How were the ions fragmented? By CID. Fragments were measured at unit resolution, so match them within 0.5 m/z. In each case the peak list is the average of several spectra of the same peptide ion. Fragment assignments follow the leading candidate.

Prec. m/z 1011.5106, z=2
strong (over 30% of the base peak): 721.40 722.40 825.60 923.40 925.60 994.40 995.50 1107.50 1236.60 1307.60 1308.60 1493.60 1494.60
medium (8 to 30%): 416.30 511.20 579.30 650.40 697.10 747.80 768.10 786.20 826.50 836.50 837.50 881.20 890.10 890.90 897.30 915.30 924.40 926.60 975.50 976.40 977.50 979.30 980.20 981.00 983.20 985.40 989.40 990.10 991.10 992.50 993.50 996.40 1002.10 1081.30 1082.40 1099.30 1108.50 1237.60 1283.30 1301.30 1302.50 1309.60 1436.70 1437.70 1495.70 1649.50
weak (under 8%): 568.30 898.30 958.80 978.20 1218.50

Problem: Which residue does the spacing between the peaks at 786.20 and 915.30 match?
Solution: That is a gap of 129.10, so it matches glutamate (E) (residue mass 129.04).

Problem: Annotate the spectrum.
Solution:
m/z 416.30: y_3 +LKR
m/z 579.30: y_4 +Y
m/z 650.40: y_5 +A
m/z 721.40: y_6 +A
m/z 836.50: y_7 +D
m/z 923.40: y_8 +S
m/z 994.40: y_9 +A
m/z 1107.50: y_10 +L
m/z 1236.60: y_11 +E
m/z 1307.60: y_12 +A
m/z 1436.70: y_13 +E
m/z 1493.60: y_14 +G
m/z 825.60: y_16²⁺ +GV
m/z 890.10: y_17²⁺ +E
m/z 925.60: y_18²⁺ +A
m/z 786.20: b_9
m/z 915.30: b_10 +E
m/z 1099.30: b_12 +LA
m/z 976.40: y_9-H2O
m/z 1218.50: y_11-H2O
m/z 511.20: b_6-H2O
m/z 568.30: b_7-H2O
m/z 897.30: b_10-H2O
m/z 722.40: y_6 isotope
m/z 837.50: y_7 isotope
m/z 924.40: y_8 isotope
m/z 977.50: y_9-H2O isotope
m/z 995.50: y_9 isotope
m/z 1108.50: y_10 isotope
m/z 1237.60: y_11 isotope
m/z 1308.60: y_12 isotope
m/z 1437.70: y_13 isotope
m/z 1494.60: y_14 isotope

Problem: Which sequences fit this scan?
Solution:
1) TAAEGVGEAELASDAAYLKR (secure, 99%)

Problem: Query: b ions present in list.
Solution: b9, b10 and b12.